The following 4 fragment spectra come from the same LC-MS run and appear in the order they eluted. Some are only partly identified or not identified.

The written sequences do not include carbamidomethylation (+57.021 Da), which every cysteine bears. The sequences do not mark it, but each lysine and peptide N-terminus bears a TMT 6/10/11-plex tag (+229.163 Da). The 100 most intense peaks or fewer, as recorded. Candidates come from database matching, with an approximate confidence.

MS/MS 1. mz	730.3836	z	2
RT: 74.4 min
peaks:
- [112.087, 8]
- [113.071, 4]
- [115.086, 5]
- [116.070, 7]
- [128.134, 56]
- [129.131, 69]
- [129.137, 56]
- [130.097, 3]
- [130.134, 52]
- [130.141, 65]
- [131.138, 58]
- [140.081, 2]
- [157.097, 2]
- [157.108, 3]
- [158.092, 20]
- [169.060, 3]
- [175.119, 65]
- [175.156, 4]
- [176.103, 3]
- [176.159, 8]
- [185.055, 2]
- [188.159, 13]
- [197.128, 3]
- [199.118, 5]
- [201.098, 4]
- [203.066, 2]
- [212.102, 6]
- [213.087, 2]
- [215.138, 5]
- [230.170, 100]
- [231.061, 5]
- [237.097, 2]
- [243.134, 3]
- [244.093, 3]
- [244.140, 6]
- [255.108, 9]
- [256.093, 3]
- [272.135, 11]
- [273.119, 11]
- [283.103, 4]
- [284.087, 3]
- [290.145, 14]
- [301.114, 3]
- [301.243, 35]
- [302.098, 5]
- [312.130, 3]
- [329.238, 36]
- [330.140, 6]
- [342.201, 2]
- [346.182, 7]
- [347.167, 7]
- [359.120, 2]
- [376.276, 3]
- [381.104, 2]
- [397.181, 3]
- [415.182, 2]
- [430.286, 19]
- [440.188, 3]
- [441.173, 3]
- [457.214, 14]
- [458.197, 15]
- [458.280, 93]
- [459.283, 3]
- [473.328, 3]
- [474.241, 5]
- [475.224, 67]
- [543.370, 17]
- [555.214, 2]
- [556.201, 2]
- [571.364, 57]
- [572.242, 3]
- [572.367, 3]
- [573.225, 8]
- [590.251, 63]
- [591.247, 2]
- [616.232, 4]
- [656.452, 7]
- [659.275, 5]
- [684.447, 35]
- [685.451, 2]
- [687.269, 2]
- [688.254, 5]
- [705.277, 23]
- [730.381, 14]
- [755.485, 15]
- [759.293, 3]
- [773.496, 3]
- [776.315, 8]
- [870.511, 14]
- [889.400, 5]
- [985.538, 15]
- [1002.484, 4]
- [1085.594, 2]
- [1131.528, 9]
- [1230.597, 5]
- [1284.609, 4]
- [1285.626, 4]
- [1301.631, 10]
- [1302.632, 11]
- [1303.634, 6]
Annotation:
ion	m/z
y1	175.119
y2	290.145
y3	347.167
y4	475.224
y5	590.251
y6	705.277
y7	776.315
y8	889.400
y9	1002.484
y10	1131.528
b1	329.238
b2	458.280
b3	571.364
b4	684.447
b5	755.485
b6	870.511
b7	985.538
y1-H2O	157.108
y1-NH3	158.092
y2-H2O	272.135
y2-NH3	273.119
y3-NH3	330.140
y4-H2O	457.214
y4-NH3	458.197
y5-H2O	572.242
y5-NH3	573.225
y6-H2O	687.269
y6-NH3	688.254
y7-NH3	759.293
a1	301.243
a2	430.286
a3	543.370
a4	656.452
precursor^2	730.381
N(+0.98)D-CO internal	203.066
EI-CO internal	215.138
N(+0.98)D internal	231.061
EI internal	243.134
DQ internal	244.093
DQG internal	301.114
AN(+0.98)D internal	302.098
N(+0.98)DQ internal	359.120
IAN(+0.98)D internal	415.182
imm. R-NH3	112.087
intact tag	230.170
reporter ion	128.134
reporter ion	129.131
reporter ion	129.137
reporter ion	130.134
reporter ion	130.141
reporter ion	131.138
b2 iso1	459.283
b3 iso1	572.367
b4 iso1	685.451
Sequence: VEIIAN(+0.98)DQGN(+0.98)R 0.65; else VEILAN(+0.98)DQGN(+0.98)R 0.35
Leucine and isoleucine cannot be told apart here.

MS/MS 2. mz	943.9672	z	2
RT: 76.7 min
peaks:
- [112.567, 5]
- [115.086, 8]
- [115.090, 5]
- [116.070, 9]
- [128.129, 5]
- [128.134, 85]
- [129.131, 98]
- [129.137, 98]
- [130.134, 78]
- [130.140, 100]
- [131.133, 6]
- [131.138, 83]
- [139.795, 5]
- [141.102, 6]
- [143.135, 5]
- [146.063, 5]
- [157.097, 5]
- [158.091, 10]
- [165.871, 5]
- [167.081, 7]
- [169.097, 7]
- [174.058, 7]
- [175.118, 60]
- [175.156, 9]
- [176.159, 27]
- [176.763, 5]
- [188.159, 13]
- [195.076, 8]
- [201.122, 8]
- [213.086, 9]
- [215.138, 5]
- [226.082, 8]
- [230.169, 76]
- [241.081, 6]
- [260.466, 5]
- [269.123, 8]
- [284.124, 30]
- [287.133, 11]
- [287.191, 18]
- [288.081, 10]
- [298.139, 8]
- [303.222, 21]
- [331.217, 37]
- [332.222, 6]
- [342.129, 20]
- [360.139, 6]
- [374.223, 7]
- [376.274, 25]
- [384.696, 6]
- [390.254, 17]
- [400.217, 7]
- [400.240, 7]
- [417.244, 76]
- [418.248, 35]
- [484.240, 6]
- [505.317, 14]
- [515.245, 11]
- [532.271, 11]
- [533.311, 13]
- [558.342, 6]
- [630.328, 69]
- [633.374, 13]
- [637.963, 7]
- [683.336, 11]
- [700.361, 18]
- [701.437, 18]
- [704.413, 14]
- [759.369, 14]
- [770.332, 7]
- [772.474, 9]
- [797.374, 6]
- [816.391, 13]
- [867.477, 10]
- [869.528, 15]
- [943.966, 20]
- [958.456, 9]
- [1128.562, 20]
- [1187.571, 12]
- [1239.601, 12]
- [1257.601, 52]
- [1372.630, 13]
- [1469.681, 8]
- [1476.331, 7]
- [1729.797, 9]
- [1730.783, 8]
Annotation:
ion	m/z
y1	175.118
y3	417.244
y4	532.271
y6	700.361
y9	958.456
y11	1128.562
y12	1257.601
y13	1372.630
y14	1469.681
b1	331.217
b4	630.328
b5	759.369
b6	816.391
b10	1187.571
y1-NH3	158.091
y2-NH3	287.133
y3-NH3	400.217
y4-NH3	515.245
y6-NH3	683.336
y7-NH3	797.374
y12-H2O	1239.601
b2-H2O	400.240
a1	303.222
a2	390.254
precursor^2	943.966
PA-CO internal	141.102
PA internal	169.097
LS internal	201.122
PN(+0.98) internal	213.086
GNP internal	269.123
PAD internal	284.124
PN(+0.98)E internal	342.129
intact tag	230.169
reporter ion	128.129
reporter ion	128.134
reporter ion	129.131
reporter ion	129.137
reporter ion	130.134
reporter ion	130.140
reporter ion	131.133
reporter ion	131.138
b1 iso1	332.222
y3 iso1	418.248
Sequence: TSPN(+0.98)EGLSGNPADLER 0.99
Intensity explained: 77%

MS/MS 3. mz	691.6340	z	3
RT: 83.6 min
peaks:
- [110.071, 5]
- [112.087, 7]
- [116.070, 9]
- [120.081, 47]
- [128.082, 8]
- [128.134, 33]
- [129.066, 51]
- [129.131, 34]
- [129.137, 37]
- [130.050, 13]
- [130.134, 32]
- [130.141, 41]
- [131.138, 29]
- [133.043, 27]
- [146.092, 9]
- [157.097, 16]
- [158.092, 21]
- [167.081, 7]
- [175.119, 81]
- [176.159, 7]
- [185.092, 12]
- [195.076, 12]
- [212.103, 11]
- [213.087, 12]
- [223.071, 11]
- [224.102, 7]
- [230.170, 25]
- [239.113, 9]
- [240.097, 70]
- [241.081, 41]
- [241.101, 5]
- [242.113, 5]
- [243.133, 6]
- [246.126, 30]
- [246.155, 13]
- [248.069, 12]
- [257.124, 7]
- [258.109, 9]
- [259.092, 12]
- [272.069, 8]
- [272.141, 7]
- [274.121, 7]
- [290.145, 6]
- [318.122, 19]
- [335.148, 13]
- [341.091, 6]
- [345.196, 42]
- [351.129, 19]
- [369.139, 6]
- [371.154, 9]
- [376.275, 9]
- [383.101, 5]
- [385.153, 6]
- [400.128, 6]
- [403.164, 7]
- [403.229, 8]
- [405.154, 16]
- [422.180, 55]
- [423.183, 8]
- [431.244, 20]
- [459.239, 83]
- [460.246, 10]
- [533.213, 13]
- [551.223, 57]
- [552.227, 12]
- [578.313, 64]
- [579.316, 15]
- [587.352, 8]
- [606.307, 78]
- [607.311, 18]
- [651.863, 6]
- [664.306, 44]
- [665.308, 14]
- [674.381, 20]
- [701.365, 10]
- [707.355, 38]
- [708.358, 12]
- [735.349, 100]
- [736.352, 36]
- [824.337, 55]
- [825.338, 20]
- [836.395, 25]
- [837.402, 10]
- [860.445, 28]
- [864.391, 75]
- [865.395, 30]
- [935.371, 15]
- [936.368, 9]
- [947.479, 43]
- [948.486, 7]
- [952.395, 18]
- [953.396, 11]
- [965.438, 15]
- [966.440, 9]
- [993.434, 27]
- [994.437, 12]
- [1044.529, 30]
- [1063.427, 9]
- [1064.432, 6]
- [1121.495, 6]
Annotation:
ion	m/z
y1	175.119
y2	335.148
y3	422.180
y4	551.223
y5	664.306
y6	824.337
y7	952.395
b1	345.196
b2	459.239
b3	606.307
b4	735.349
b5	864.391
b6	993.434
b7	1121.495
y1-NH3	158.092
y2-NH3	318.122
y3-NH3	405.154
y4-H2O	533.213
y7-NH3	935.371
y8-NH3	1063.427
a2	431.244
a3	578.313
a4	707.355
a5	836.395
a6	965.438
EQ-H2O internal	240.097
EE-H2O internal	241.081
LE internal	243.133
CL-CO internal	246.126
SC internal	248.069
QQ internal	257.124
EQ internal	258.109
EE internal	259.092
CL internal	274.121
CLE-H2O internal	385.153
CLE internal	403.164
imm. R-NH3	112.087
imm. F	120.081
imm. C(cam)	133.043
intact tag	230.170
reporter ion	128.134
reporter ion	129.131
reporter ion	129.137
reporter ion	130.134
reporter ion	130.141
reporter ion	131.138
EQ-H2O internal iso1	241.101
y3 iso1	423.183
b2 iso1	460.246
y4 iso1	552.227
a3 iso1	579.316
b3 iso1	607.311
y5 iso1	665.308
a4 iso1	708.358
b4 iso1	736.352
y6 iso1	825.338
a5 iso1	837.402
b5 iso1	865.395
y7-NH3 iso1	936.368
y7 iso1	953.396
a6 iso1	966.440
b6 iso1	994.437
y8-NH3 iso1	1064.432
Sequence: N(+0.98)NFEEEQQCLESCR 0.98
Intensity explained: 79%

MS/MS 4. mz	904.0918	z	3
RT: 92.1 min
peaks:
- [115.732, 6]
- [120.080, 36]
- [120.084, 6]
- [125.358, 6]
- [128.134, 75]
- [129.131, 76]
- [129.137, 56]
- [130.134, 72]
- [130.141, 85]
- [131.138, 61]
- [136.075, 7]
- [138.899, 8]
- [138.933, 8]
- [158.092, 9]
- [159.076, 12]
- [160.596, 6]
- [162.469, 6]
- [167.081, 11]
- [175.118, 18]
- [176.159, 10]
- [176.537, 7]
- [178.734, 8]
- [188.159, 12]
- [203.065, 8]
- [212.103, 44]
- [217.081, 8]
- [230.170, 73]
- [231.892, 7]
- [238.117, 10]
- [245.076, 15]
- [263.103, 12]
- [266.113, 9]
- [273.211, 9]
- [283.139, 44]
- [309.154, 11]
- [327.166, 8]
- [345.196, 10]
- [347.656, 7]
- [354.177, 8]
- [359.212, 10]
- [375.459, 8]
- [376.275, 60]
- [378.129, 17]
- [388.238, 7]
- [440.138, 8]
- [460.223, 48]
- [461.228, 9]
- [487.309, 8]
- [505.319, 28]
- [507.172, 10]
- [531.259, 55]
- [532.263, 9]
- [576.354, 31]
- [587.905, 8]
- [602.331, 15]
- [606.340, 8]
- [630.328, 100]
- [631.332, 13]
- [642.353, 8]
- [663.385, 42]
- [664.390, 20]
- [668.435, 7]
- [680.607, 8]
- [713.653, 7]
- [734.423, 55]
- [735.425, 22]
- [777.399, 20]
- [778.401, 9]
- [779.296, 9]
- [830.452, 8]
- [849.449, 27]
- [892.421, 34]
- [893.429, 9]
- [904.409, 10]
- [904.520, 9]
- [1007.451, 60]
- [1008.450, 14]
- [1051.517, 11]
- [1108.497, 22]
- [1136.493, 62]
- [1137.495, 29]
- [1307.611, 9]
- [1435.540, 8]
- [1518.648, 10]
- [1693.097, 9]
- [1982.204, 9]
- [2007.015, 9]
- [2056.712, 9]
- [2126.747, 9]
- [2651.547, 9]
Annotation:
ion	m/z
y1	376.275
y2	505.319
y3	576.354
y4	663.385
y5	734.423
y6	849.449
y8	1051.517
b1	345.196
b2	460.223
b3	531.259
b4	630.328
b5	777.399
b6	892.421
b7	1007.451
b8	1136.493
y2-H2O	487.309
a4	602.331
a8	1108.497
AS internal	159.076
SD internal	203.065
PN internal	212.103
DE-CO internal	217.081
DE internal	245.076
FD internal	263.103
APN internal	283.139
APNA internal	354.177
FDD internal	378.129
FDDE internal	507.172
imm. F	120.080
intact tag	230.170
reporter ion	128.134
reporter ion	129.131
reporter ion	129.137
reporter ion	130.134
reporter ion	130.141
reporter ion	131.138
b2 iso1	461.228
b3 iso1	532.263
b4 iso1	631.332
y4 iso1	664.390
y5 iso1	735.425
b5 iso1	778.401
b6 iso1	893.429
b7 iso1	1008.450
b8 iso1	1137.495
Sequence: DDAVFDDEVAPNAASDN(+0.98)ASAEK 0.99
Intensity explained: 80%

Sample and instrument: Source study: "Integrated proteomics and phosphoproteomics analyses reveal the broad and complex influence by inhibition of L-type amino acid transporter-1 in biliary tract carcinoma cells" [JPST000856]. Sample source (organism): Homo sapiens. Digestion enzyme: trypsin. MS instrument: Q Exactive.